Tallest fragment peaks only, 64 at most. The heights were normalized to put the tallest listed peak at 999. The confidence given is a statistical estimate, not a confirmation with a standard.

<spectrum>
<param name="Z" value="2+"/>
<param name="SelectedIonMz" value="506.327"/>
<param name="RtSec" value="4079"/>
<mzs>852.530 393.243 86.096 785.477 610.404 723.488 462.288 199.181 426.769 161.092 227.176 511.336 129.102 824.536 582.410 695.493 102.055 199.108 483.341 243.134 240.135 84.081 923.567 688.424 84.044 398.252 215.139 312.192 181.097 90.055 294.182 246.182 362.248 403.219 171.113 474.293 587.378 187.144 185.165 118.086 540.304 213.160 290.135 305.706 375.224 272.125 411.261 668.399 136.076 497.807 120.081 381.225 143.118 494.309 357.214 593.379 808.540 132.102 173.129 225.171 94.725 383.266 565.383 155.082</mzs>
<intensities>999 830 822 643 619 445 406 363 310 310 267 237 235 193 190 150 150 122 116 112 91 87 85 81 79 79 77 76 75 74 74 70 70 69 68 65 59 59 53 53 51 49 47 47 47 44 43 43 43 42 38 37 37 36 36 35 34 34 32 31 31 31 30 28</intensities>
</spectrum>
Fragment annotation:
y1 +V	118.086
y2 +K	246.182
y3 +E	375.224
y4 +V	474.293
y5 +I	587.378
y6 +T	688.424
y7 +P	785.477
y7 2+	393.243
b2 +LL	227.176
y3-H2O	357.214
a2	199.181
int LPT-H2O	294.182
int LPT	312.192
int PTIV	411.261
int PTIVE	540.304
int PTIVEK	668.399
immonium E-H2O	84.044
immonium K-NH3	84.081
immonium L/I	86.096
immonium E	102.055
Best hit: LLPTIVEKV (0.99)
Modified residues: none
Molecular formula: C48H86N10O13
Calculated mass: 1010.6376 Da
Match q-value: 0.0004
Organism: Homo sapiens
Residues the ladder does not order: none
Looks chimeric with: RLQLVLEAA [z=2] - y1 90.055, y2 161.092, y3 290.135, b3 398.252, y4 403.219, b4 511.336, b5 610.404, b6 723.488, b7 852.530, b8 923.567

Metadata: The sample derives from Homo sapiens. Recorded for this sample: run type: fraction series; strain: SK-N-MC expressing HLA-A*02:01; material: cells; health: Ewing sarcoma; treatment: interferon gamma; dose: 100 IU/mL; time: 24 h; extract: HLA class I peptides (bb7.2 immunoprecipitation); fraction: 3. Note that the peptides were measured with no protease digestion. Instrument: Orbitrap Fusion (fragmentation by HCD).